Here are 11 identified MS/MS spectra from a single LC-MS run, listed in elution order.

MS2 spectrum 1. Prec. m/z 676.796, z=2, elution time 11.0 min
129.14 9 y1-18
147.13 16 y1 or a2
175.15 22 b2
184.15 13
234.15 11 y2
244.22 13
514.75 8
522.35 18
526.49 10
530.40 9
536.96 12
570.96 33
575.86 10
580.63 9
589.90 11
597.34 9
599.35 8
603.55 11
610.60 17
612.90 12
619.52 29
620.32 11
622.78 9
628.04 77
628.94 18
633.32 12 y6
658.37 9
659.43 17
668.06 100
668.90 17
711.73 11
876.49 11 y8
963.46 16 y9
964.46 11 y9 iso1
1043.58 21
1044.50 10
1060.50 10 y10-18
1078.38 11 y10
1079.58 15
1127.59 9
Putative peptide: ACVDSNENGDLSK picked at isotope +1
ID confidence: 99%

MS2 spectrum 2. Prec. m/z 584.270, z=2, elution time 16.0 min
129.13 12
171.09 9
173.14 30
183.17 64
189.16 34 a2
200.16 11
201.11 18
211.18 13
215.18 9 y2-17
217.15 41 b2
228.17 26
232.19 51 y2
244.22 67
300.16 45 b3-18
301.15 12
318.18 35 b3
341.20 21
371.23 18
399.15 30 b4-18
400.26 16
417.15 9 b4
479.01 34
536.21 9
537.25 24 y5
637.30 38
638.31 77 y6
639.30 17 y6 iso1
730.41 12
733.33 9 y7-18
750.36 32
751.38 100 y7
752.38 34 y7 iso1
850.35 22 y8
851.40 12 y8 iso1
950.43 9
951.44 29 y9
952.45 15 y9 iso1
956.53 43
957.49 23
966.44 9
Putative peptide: SETVLTCSN(deam)GR
ID confidence: 98%

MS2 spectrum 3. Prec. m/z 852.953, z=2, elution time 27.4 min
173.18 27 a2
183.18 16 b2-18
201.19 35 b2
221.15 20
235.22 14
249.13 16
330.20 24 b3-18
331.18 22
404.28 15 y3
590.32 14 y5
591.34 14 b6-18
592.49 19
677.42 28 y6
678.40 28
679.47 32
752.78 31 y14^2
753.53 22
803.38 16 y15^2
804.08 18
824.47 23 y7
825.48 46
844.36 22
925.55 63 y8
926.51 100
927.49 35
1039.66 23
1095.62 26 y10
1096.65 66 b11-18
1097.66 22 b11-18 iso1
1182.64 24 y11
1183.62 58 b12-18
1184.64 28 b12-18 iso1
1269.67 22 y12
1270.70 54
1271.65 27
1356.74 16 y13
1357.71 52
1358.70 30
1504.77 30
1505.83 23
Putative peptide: VTFSSSGITFSSVTRK picked at isotope +1
ID confidence: 99%

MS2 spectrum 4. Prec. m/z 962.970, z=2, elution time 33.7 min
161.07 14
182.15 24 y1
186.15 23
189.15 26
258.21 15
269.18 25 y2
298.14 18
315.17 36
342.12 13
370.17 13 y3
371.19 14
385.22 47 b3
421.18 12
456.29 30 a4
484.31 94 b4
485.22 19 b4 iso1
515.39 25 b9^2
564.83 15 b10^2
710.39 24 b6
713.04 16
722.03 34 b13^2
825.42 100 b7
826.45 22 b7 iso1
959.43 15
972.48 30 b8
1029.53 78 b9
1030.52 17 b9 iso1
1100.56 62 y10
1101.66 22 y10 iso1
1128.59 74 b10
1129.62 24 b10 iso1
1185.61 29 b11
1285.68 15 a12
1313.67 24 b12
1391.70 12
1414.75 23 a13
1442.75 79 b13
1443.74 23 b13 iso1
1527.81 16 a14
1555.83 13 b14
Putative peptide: RVEVPEDFGVGQEITSY
ID confidence: 99%

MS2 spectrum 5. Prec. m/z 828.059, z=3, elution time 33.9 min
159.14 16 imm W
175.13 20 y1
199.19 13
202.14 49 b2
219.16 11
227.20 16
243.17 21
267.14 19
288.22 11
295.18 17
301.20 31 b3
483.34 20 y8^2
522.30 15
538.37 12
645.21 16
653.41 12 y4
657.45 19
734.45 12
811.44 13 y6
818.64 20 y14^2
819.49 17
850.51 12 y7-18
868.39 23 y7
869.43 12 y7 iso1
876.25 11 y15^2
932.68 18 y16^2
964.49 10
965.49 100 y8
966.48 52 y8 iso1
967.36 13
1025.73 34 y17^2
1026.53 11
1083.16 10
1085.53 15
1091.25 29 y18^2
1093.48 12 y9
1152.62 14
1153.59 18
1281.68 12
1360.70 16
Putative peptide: SNVMWLDRDGTLQPGSAYWER picked at isotope +1
ID confidence: 99%

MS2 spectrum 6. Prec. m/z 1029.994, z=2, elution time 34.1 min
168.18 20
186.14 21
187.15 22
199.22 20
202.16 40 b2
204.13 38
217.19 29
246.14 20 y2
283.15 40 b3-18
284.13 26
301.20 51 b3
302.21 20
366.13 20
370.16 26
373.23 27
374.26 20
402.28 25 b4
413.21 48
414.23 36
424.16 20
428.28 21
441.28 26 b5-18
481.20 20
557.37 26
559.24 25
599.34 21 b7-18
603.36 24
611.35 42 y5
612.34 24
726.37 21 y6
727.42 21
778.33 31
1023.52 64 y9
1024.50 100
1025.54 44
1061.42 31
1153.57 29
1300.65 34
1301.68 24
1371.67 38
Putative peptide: NSVTGGTAAFEPSLDYCVVK picked at isotope +1
ID confidence: 90%

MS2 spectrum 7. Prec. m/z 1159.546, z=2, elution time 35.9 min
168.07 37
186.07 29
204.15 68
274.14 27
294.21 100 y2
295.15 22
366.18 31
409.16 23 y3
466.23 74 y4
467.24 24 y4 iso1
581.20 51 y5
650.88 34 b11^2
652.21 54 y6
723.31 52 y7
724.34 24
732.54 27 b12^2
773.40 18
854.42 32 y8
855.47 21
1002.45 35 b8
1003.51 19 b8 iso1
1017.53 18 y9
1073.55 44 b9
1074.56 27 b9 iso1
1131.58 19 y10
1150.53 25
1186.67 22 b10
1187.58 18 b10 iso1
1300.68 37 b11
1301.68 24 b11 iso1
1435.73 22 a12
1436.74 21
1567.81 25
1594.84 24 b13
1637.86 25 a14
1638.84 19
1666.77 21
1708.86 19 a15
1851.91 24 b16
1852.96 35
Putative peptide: FPNRLNMEAINYMAADGDFK picked at isotope +1
ID confidence: 99%

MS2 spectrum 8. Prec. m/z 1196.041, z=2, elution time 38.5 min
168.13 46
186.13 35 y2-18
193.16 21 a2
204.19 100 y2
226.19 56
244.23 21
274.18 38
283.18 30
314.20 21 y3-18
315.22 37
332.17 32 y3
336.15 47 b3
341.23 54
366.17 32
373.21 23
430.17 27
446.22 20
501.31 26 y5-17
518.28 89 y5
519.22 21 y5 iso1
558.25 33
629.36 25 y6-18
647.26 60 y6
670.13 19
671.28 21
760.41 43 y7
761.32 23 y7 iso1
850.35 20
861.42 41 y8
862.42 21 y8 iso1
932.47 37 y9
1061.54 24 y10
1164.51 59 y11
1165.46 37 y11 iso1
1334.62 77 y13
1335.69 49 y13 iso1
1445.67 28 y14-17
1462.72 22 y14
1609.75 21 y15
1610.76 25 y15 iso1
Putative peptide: GYDYGPQFQGICEATLEGEQGK picked at isotope +1
ID confidence: 99%

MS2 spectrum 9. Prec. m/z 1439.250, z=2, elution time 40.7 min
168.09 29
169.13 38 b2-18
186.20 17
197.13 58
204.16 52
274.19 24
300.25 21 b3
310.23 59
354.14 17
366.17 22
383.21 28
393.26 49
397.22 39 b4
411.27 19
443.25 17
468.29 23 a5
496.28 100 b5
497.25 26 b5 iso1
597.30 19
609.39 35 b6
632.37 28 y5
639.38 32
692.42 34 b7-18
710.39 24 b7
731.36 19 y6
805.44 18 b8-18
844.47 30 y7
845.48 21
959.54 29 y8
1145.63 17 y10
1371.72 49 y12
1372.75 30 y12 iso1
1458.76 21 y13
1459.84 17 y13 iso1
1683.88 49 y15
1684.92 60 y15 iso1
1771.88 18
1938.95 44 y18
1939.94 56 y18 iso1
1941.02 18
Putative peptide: ADLPVITIDPASPQSPESVDLVNEELK picked at isotope +1
ID confidence: 95%

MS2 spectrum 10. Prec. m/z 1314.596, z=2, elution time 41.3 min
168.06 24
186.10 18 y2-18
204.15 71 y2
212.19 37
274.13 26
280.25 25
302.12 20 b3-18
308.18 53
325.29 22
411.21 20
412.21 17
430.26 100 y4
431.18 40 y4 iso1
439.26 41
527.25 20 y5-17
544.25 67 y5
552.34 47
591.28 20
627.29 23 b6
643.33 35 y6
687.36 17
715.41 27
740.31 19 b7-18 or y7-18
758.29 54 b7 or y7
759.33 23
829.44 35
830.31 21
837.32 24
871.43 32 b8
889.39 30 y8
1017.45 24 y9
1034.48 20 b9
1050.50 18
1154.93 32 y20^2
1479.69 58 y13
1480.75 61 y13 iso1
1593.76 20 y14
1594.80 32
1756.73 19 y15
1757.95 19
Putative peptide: DTCPPLMLYNPTTYQMDVNPEGK picked at isotope +1
ID confidence: 98%

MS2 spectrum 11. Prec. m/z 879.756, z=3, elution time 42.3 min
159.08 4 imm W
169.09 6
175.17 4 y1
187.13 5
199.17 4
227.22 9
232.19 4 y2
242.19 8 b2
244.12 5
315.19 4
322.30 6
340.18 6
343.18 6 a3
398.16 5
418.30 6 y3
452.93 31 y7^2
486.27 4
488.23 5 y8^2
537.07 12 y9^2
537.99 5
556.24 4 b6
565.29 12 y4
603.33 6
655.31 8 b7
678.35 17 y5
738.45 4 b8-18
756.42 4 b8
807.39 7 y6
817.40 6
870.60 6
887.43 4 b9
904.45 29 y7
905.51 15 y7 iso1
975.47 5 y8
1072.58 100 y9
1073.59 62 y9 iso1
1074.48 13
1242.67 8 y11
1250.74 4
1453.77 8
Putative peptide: LQEGGAVTMTCSSEGLPAPEIFWGR picked at isotope +1
ID confidence: 99%

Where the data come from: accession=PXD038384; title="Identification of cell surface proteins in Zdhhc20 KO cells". Material from Mus musculus was analysed. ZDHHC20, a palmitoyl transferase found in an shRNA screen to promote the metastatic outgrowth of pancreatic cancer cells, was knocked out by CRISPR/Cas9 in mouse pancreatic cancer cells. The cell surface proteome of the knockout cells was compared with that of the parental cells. Conditions of this sample: material: pancreatic cancer cells; genotype: wild type (parental); extract: cell surface biotinylation enrichment. Digest: trypsin. Mass spectrometer: Orbitrap Fusion Lumos. Fragmentation method: HCD. Fragment masses are of low resolution, good to about 0.5 m/z.